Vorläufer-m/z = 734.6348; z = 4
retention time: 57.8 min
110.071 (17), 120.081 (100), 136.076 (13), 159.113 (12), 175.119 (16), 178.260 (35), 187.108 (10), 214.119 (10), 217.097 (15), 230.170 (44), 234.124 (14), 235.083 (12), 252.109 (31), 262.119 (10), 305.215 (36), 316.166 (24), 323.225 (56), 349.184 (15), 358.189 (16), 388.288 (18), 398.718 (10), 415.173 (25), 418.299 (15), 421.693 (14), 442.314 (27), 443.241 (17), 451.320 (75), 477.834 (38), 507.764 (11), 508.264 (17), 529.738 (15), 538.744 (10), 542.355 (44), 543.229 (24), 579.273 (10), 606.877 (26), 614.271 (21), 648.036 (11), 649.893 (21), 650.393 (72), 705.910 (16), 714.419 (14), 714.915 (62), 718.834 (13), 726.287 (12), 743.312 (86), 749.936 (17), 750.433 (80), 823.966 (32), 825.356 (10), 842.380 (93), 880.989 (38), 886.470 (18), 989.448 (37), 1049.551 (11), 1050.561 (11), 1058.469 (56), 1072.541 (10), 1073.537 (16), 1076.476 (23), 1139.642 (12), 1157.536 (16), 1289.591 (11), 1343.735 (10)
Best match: NHYQAEVFSVNFAESEEAK(+304.21)K(+304.21)
Match confidence: 99%
Elemental formula: C119[13C]14H201N29[15N]4O41
Mass error: +3.1 ppm
Intensity explained: 73%
Cleavages seen: 18 of 19
Residues whose order the peaks leave open: N1-H2
Assignments: {"451.320": "y1", "442.314": "y2^2+", "477.834": "y3^2+", "542.355": "y4^2+", "606.877": "y5^2+", "650.393": "y6^2+", "714.915": "y7^2+", "750.433": "y8^2+", "823.966": "y9^2+", "880.989": "y10^2+", "252.109": "b2", "415.173": "b3", "543.229": "b4", "614.271": "b5", "743.312": "b6", "842.380": "b7", "421.693": "b7^2+", "989.448": "b8", "1076.476": "b9", "538.744": "b9^2+", "1289.591": "b11", "718.834": "b12^2+", "705.910": "y7-H2O^2+", "235.083": "b2-NH3", "726.287": "b6-NH3", "825.356": "b7-NH3", "1058.469": "b9-H2O", "529.738": "b9-H2O^2+", "1157.536": "b10-H2O", "579.273": "b10-H2O^2+", "159.113": "internal SV-CO", "187.108": "internal SV", "214.119": "internal VN", "234.124": "internal NF-CO", "262.119": "internal NF", "110.071": "immonium H", "120.081": "immonium F", "136.076": "immonium Y", "305.215": "cleaved tag"}

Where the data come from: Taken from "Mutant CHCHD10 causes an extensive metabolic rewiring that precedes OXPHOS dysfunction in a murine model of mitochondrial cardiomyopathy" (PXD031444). The origin of the sample is Mus musculus. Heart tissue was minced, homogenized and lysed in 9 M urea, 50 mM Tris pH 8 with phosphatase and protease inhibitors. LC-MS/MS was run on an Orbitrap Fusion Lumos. The sample: material: heart. Peptides were generated by digestion with trypsin. How were the spectra acquired? On Orbitrap Fusion Lumos, using HCD.